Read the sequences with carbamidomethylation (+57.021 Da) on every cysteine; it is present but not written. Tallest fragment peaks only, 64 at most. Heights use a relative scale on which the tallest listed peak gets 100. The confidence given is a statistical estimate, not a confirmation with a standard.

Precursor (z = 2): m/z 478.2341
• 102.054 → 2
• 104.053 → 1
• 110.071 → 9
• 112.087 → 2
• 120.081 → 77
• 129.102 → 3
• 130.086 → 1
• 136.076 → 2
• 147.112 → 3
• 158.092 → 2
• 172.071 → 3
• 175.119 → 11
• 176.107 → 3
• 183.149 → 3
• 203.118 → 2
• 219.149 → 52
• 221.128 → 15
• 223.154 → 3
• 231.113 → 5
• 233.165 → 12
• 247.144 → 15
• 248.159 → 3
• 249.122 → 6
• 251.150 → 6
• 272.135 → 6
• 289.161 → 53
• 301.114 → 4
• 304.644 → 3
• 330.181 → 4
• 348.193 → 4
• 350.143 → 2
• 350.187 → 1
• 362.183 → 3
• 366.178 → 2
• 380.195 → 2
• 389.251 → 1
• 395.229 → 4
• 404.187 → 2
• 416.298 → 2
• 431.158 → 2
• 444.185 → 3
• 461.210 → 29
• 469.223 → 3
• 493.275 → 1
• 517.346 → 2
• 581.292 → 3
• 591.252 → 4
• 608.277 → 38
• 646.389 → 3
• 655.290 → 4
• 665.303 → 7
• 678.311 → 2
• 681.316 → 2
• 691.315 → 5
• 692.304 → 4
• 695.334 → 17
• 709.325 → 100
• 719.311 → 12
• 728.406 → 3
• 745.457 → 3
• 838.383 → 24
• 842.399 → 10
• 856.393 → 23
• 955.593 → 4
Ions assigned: 709.325 y6, 120.081 immonium F, 289.161 y2, 219.149 a2, 608.277 y5, 461.210 y4, 838.383 y7-H2O, 856.393 y7, 247.144 b2, 221.128 internal FT-CO, 175.119 y1, 272.135 y2-NH3, 249.122 internal FT, 691.315 y6-H2O, 231.113 internal FT-H2O, 591.252 y5-NH3, 348.193 b3, 330.181 b3-H2O, 692.304 y6-NH3, 304.644 y5 2+, 444.185 y4-NH3, 158.092 y1-NH3, 404.187 y3, 112.087 immonium R-NH3
Likeliest peptide: VFTFGDNR 99%
Mods: none
Chemical formula: C43H62N12O13
Calculated mass: 954.4559 Da
Precursor mass error: -2.4 ppm
Share of listed intensity explained: 76%
Bond coverage: 7 of 7

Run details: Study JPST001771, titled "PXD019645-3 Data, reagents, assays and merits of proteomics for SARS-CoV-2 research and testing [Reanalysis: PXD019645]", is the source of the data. Protein digestion was performed with trypsin. Instrument: Orbitrap Fusion Lumos.